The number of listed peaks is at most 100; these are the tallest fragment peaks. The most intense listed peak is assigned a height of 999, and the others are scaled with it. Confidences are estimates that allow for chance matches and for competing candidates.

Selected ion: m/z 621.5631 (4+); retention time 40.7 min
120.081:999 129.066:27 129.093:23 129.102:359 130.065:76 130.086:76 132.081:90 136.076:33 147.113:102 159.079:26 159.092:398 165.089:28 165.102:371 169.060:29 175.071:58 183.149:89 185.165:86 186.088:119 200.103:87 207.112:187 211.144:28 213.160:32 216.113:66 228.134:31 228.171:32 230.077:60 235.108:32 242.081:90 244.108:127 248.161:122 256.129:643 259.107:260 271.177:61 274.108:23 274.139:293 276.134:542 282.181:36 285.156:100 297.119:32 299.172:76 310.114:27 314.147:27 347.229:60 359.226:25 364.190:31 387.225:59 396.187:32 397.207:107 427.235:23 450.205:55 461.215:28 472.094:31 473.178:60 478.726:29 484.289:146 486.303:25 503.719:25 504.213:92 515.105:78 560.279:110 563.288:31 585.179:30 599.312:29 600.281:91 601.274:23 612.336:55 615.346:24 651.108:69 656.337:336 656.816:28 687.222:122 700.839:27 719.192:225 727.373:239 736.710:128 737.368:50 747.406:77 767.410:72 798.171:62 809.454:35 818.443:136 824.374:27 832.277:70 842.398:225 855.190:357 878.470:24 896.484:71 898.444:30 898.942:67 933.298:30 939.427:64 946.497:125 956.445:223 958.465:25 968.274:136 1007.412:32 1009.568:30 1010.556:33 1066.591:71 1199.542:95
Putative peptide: FQGQVKPIADSLGWNDAGDHVTK (confident)
Elemental formula: C110H167N31O35; Calculated monoisotopic mass: 2482.2241 Da; Explained intensity: 54%; Source protein: Glutamyl aminopeptidase (ENPEP, Q07075); Position in protein: 720-742; Organism: Homo sapiens; Order taken from the database: F1-Q2, G3-Q4, P7-S11, G13-W14
Identified fragments:
120.081: immonium F
276.134: b2
159.092: immonium W
129.102: y1-H2O
656.337: y6
259.107: b2-NH3
727.373: y7
842.398: y8
956.445: y9
484.289: y4
736.710: y21^3+
244.108: internal-GW
248.161: y2
186.088: internal-QG
560.279: b5
397.207: internal-PIAD
147.113: y1
285.156: internal-GQV
1199.542: y11
600.281: y11^2+
183.149: internal-PI-CO
130.086: y1-NH3
767.410: b7-H2O
216.113: internal-GW-CO
939.427: y9-NH3
473.178: internal-GWND
347.229: y3
230.077: internal-ND
282.181: internal-PIA
228.171: internal-VK
228.134: internal-QV
364.190: y7^2+
898.444: y17^2+
599.312: y5
478.726: y9^2+
656.816: y12^2+
211.144: internal-PI
461.215: b4
310.114: internal-GDH
129.066: internal-AG
314.147: internal-QGQ

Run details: Material from Homo sapiens was analysed. The fragmentation method was HCD.